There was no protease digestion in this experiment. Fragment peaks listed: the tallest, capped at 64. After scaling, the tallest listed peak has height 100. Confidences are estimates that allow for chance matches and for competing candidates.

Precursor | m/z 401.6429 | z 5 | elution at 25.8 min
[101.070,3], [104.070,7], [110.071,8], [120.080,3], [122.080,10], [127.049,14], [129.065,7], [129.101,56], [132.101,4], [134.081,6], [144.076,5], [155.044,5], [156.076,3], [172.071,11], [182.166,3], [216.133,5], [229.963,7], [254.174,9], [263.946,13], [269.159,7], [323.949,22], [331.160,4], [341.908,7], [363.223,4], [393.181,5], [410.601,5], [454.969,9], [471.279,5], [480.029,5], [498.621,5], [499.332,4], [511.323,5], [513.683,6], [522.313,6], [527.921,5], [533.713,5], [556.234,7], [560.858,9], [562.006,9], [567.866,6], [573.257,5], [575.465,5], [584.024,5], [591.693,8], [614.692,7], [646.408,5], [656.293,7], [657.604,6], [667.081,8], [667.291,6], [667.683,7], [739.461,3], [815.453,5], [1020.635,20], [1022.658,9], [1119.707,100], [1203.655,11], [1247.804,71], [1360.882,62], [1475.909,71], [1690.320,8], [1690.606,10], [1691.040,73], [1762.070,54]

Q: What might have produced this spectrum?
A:
  AGNASKDLKVKRITPRHL [99%]

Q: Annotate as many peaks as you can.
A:
132.101: y1
269.159: y2
522.313: y4
1020.635: y8
1119.707: y9
1247.804: y10
1360.882: y11
1475.909: y12
1691.040: y14
1762.070: y15
129.065: b2
101.070: a2
144.076: int GN-CO
172.071: int GN
216.133: int SK
331.160: int SKD
499.332: int KRIT
110.071: immonium H

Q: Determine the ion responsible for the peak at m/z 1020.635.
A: The peak at m/z 1020.635 belongs to y8, i.e. the last 8 residues (KRITPRHL), charge 1+.

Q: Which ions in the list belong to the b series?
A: b2.

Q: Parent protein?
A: Histone H2A.Z (H2AZ1, P0C0S4), residues 70 to 87; it is shared, with other genes numbering 1.

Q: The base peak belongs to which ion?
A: The peak at m/z 1119.707 is y9: the last 9 residues (VKRITPRHL), charge 1+.